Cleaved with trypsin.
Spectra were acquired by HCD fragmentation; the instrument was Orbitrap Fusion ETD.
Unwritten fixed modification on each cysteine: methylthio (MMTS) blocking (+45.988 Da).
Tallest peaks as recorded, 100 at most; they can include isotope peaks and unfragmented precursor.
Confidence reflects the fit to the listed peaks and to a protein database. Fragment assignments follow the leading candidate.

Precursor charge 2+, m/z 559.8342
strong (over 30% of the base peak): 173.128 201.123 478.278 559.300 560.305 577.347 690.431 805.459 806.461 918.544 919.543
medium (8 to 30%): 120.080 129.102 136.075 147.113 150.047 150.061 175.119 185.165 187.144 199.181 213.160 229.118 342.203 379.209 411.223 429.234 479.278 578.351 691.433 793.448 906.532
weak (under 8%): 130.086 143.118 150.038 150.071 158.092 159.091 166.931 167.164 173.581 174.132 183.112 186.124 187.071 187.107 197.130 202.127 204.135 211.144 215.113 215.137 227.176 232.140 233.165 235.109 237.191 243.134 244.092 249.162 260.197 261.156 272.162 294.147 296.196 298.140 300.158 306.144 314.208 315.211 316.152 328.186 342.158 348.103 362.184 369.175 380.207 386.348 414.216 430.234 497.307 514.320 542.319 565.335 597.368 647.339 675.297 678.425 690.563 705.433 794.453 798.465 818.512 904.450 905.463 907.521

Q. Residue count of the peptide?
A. A total of 10 residues.

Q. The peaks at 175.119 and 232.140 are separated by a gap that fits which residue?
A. A gap of 57.021 fits glycine (G), residue mass 57.021.

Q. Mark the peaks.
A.
120.080: immonium F
158.092: y(1)-NH3
173.128: a(2)
174.132: a(2) iso1
175.119: y(1)
183.112: b(2)-H2O
185.165: internal LV-CO
199.181: internal LL-CO
201.123: b(2)
202.127: b(2) iso1
213.160: internal LV
215.113: y(2)-NH3
227.176: internal LL
229.118: internal LD
232.140: y(2)
296.196: b(3)-H2O
314.208: b(3)
328.186: internal DLV
342.203: internal LLD
362.184: y(3)-NH3
379.209: y(3)
411.223: b(4)-H2O
429.234: b(4)
430.234: b(4) iso1
478.278: y(4)
479.278: y(4) iso1
542.319: b(5)
577.347: y(5)
578.351: y(5) iso1
690.431: y(6)
691.433: y(6) iso1
805.459: y(7)
806.461: y(7) iso1
918.544: y(8)
919.543: y(8) iso1

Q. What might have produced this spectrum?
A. SLLDLVVFGR - 0.99

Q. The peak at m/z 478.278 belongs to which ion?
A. The peak at m/z 478.278 comes from y(4), that is, the last 4 residues (VFGR), charge 1+.

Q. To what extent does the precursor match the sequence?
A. From the calculated m/z, 559.8320, an error of +3.8 ppm follows.

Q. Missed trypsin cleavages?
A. Zero.

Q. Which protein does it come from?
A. Succinate dehydrogenase [ubiquinone] flavoprotein subunit, mitochondrial (Sdha, Q8K2B3), residues 456 to 465.